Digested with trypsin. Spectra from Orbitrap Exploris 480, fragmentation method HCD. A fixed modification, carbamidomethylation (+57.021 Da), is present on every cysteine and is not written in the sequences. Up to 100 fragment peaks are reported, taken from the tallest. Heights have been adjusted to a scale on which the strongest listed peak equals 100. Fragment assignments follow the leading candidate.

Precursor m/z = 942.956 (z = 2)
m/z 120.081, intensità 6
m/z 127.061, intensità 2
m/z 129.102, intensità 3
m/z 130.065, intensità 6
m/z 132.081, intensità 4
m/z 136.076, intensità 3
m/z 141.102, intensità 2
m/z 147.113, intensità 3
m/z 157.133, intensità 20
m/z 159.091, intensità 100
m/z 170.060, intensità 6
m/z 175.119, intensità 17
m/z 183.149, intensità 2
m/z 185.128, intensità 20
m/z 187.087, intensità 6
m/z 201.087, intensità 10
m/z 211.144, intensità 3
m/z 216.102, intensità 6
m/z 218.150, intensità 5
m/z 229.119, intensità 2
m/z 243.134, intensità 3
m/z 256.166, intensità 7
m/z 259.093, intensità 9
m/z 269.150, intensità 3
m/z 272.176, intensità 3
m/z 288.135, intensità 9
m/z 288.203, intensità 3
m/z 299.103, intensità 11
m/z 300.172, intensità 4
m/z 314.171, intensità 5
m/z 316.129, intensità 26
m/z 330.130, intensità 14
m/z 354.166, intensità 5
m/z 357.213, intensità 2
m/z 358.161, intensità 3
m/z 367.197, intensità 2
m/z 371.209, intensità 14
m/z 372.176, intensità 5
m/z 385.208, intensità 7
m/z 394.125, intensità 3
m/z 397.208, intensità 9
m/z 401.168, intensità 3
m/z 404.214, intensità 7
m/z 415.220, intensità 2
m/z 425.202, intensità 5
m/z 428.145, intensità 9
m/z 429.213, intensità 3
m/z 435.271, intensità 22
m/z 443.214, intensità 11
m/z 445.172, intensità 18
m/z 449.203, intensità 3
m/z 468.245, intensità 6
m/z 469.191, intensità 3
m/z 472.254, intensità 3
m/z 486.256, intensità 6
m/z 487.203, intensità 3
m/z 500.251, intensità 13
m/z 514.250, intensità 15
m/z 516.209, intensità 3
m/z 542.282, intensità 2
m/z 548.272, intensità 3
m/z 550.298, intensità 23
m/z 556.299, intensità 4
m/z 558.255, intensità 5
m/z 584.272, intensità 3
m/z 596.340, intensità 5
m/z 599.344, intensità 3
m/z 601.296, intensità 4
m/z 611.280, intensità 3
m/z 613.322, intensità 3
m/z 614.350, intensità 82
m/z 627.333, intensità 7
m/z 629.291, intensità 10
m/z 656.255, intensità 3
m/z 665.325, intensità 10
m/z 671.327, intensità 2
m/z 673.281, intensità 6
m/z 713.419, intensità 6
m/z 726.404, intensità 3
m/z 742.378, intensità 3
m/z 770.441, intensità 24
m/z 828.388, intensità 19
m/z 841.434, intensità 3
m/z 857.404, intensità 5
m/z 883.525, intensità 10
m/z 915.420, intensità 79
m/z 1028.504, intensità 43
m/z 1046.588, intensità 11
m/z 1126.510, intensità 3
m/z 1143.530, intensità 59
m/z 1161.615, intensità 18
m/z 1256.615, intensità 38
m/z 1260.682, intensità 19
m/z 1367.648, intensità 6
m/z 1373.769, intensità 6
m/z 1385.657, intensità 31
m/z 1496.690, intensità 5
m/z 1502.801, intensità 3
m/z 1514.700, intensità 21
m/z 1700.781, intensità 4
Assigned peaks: 175.119 -> y1+ +R, 288.203 -> y2+ +I, 435.271 -> y3+ +F, 550.298 -> y4+ +D, 665.325 -> y5+ +D, 828.388 -> y6+ +Y, 915.420 -> y7+ +S, 1028.504 -> y8+ +I, 1143.530 -> y9+ +D, 1256.615 -> y10+ +L, 1385.657 -> y11+ +E, 1514.700 -> y12+ +E, 1700.781 -> y13+ +W, 185.128 -> b2+ +AL, 371.209 -> b3+ +W, 500.251 -> b4+ +E, 629.291 -> b5+ +E, 742.378 -> b6+ +L, 857.404 -> b7+ +D, 1126.510 -> y9-NH3+, 1367.648 -> y11-H2O+, 1496.690 -> y12-H2O+, 611.280 -> b5-H2O+, 157.133 -> a2+, 472.254 -> a4+, 601.296 -> a5+, 229.119 -> int(LD), 243.134 -> int(EL), 259.093 -> int(EE), 272.176 -> int(LW-CO), 288.135 -> int(WE-CO), 300.172 -> int(LW), 316.129 -> int(WE), 354.166 -> int(EEL-H2O), 358.161 -> int(ELD), 372.176 -> int(EEL), 394.125 -> int(YDD), 429.213 -> int(LWE), 445.172 -> int(WEE), 487.203 -> int(EELD), 558.255 -> int(LWEE), 120.081 -> imm F, 136.076 -> imm Y, 159.091 -> imm W
First choice: ALWEELDISYDDFIR [99%]
Monoisotopic mass: 1883.8941 Da
Matched intensity: 62%
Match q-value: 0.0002